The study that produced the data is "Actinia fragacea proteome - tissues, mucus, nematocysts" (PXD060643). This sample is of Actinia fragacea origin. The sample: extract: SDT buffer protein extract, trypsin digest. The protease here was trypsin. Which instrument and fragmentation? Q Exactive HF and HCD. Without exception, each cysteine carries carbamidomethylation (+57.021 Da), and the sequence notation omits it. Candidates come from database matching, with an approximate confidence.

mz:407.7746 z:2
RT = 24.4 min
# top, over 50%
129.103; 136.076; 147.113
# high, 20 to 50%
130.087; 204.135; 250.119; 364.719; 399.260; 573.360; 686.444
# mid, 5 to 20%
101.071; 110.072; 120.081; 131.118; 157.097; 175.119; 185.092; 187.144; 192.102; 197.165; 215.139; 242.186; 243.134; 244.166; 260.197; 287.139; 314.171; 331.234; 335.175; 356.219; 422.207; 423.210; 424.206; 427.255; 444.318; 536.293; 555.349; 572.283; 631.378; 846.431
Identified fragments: 129.103 y1-18; 147.113 y1; 686.444 y6; 130.087 y1-17; 573.360 y5; 399.260 parent-17^2; 555.349 b5; 260.197 y2; 314.171 internal ELA; 427.255 internal LELA; 444.318 y4; 331.234 y3; 356.219 internal LEL; 242.186 b2
Suggested sequence: KLELALK
Confidence: almost certain
Mods: none; Monoisotopic mass: 813.5324 Da; Backbone bonds with an ion: 6 of 6; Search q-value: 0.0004; Stretches of unproven order: none